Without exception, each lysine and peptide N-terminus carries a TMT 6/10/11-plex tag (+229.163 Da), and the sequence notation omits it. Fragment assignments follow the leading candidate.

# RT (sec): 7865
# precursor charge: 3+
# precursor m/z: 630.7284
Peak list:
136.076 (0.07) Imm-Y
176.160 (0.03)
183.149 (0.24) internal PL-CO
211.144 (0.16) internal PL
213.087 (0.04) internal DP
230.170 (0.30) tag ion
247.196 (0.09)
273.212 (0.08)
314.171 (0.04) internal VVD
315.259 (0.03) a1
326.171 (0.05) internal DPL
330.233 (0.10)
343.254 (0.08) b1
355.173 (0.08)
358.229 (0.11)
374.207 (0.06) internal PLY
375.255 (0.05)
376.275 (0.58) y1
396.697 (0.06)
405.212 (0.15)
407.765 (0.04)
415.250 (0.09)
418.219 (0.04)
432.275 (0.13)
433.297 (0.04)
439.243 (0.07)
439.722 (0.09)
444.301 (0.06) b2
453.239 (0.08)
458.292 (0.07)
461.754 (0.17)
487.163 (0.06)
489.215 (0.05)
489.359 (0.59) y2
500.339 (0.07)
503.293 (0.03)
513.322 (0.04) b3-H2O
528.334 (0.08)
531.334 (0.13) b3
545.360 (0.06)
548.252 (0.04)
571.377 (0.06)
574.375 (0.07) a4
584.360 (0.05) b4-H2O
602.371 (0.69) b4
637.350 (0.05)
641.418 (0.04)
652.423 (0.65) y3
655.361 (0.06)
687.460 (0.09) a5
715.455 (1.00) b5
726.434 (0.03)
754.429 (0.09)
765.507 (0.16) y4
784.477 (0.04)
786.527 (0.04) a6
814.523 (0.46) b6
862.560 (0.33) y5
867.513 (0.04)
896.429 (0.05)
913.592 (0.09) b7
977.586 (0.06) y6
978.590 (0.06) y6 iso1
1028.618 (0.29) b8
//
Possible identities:
  LTSALVVDPLYLK | 0.99
Modified residues: only the fixed ones
Explained intensity: 73%
Bond coverage: 12 of 12
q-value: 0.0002
Taxon: Drosophila melanogaster
Observed mass: 1889.163 Da
Stretches of unproven order: none

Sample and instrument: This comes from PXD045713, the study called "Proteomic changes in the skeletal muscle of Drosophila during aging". Derived from Drosophila melanogaster. Conditions of this sample: run type: fraction series; strain: w1118; material: thorax (skeletal muscle), male; mixed conditions: age 1 week and 8 weeks; fraction: 11. Proteins were subjected to digestion with trypsin. Instrument: Orbitrap Fusion, HCD.